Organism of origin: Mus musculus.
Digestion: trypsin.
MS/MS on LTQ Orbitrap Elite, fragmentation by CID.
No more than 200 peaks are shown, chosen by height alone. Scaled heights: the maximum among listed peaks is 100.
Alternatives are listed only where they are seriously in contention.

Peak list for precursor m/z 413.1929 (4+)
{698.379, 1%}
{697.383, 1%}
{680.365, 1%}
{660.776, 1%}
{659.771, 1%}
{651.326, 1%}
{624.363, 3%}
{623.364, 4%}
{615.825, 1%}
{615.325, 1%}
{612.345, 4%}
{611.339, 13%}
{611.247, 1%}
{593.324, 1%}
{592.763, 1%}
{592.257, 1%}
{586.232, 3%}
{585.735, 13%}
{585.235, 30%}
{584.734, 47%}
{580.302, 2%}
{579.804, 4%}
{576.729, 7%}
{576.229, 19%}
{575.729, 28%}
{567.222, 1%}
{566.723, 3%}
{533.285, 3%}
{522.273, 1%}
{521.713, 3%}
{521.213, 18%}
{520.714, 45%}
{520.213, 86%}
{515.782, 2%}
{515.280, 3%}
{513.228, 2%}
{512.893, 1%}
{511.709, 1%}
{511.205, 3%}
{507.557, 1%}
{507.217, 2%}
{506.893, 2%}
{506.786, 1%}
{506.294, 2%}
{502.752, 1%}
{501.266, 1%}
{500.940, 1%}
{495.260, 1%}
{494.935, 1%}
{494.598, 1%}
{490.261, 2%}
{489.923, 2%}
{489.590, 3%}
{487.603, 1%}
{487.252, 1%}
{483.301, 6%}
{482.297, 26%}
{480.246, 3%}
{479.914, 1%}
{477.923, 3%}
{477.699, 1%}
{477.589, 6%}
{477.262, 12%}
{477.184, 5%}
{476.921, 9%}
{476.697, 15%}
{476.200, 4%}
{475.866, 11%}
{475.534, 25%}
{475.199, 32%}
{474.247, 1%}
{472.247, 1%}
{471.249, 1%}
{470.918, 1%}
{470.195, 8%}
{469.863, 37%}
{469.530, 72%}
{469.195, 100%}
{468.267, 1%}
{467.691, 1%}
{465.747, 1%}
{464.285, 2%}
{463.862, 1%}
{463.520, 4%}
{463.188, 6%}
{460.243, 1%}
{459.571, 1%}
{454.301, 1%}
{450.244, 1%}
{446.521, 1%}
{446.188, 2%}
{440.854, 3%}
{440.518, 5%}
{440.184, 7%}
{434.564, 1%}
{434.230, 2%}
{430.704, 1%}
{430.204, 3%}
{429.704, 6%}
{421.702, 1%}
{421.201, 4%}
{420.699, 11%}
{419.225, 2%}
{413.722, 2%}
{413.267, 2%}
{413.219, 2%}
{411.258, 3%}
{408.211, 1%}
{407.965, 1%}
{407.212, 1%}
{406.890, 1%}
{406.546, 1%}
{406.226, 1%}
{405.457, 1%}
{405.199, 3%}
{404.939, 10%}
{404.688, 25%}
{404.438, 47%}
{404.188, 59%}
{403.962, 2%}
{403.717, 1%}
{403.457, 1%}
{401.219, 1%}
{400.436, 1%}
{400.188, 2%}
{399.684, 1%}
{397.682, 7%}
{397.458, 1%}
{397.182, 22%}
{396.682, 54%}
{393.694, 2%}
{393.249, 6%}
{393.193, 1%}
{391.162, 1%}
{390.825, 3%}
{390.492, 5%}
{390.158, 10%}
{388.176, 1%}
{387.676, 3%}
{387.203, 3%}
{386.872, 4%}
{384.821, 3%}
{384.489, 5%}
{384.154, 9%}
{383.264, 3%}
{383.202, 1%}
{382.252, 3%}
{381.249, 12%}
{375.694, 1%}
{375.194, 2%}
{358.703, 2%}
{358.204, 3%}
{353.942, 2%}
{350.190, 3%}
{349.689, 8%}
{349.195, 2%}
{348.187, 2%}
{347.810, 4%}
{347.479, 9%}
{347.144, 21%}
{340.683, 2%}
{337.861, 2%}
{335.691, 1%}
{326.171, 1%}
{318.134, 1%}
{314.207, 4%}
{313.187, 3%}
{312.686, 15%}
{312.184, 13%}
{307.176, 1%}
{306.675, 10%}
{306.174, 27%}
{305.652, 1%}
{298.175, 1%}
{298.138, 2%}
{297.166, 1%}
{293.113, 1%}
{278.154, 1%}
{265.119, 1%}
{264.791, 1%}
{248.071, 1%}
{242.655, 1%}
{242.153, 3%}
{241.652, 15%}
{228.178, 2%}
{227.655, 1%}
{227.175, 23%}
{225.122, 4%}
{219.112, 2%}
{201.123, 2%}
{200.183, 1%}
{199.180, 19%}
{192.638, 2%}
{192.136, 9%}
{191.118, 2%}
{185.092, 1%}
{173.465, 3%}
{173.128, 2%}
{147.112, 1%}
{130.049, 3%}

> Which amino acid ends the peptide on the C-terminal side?
Residue: arginine (R).

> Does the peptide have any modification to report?
Yes, this peptide carries carbamidomethylation on C8.

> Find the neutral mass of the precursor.
1648.742 Da, calculated as (m/z − 1.00728) × 4.

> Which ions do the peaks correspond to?
225.122 y3++ +HHR, 396.682 y6++ +PMD, 264.791 y6+++, 476.697 y7++ +C(cam), 318.134 y7+++, 520.213 y8++ +S, 347.144 y8+++, 584.734 y9++ +E, 390.158 y9+++, 446.188 y11+++ +PA, 475.199 y12+++ +S, 512.893 y13+++ +L, 227.175 b2 +LL, 314.207 b3 +S, 411.258 b4 +P, 482.297 b5 +A, 611.339 b6 +E, 387.676 y6-H2O++, 467.691 y7-H2O++, 511.205 y8-H2O++, 575.729 y9-H2O++, 611.247 y10-H2O++, 659.771 y11-H2O++, 393.249 b4-H2O, 464.285 b5-H2O, 593.324 b6-H2O, 680.365 b7-H2O, 199.180 a2, 383.264 a4, 454.301 a5, 173.128 int. LS-CO, 185.092 int. SP, 201.123 int. LS, 248.071 int. SC(cam), 298.138 int. PAE, 298.175 int. LSP, 200.183 a2 13C, 228.178 b2 13C, 347.479 y8+++ 13C, 347.810 y8+++ 13C2, 388.176 y6-H2O++ 13C, 390.492 y9+++ 13C, 390.825 y9+++ 13C2, 391.162 y9+++ 13C3, 397.182 y6++ 13C, 397.682 y6++ 13C2, 446.521 y11+++ 13C, 475.534 y12+++ 13C, 475.866 y12+++ 13C2, 476.200 y12+++ 13C3, 483.301 b5 13C, 511.709 y8-H2O++ 13C, 513.228 y13+++ 13C, 520.714 y8++ 13C, 521.213 y8++ 13C2, 521.713 y8++ 13C3, 576.229 y9-H2O++ 13C, 576.729 y9-H2O++ 13C2, 585.235 y9++ 13C, 585.735 y9++ 13C2, 586.232 y9++ 13C3, 612.345 b6 13C

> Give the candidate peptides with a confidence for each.
LLSPAESC(cam)PMDHHR (99%)

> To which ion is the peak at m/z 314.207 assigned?
m/z 314.207 represents b3, namely the first 3 residues (LLS), charge 1+.